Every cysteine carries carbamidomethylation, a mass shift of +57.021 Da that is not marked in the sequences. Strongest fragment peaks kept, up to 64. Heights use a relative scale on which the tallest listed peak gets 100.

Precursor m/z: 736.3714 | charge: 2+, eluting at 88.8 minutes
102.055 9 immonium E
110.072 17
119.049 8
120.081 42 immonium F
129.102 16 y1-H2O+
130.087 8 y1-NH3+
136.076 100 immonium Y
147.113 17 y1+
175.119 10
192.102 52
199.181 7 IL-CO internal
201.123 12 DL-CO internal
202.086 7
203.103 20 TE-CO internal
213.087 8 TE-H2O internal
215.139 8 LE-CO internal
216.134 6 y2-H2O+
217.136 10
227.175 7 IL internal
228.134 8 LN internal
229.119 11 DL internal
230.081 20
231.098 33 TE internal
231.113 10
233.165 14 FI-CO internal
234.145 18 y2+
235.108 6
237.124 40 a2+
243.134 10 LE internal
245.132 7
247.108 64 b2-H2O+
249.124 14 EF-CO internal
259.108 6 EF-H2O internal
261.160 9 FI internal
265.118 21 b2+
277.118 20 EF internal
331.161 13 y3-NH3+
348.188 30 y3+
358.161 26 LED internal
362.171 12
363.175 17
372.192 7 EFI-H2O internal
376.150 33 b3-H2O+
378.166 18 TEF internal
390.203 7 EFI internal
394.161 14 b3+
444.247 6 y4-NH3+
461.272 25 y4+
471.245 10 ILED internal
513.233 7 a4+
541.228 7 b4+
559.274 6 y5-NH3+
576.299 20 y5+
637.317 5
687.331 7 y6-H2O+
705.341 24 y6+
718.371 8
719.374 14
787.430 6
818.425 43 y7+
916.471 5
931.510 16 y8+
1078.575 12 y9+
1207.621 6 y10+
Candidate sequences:
1. YTEFILEDLNSK: very high, 99%
Modified residues: none; Calculated monoisotopic mass: 1470.7242 Da; Precursor error: +2.7 ppm; Matched intensity: 80%; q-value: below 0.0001; Measured neutral mass: 1470.728 Da

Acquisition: This sample is of Staphylococcus aureus origin. Conditions of this sample: strain: SA191REV (sequence type 239); material: cells; medium: LB. Enzymatic digestion was performed using trypsin. The data come from Q Exactive HF.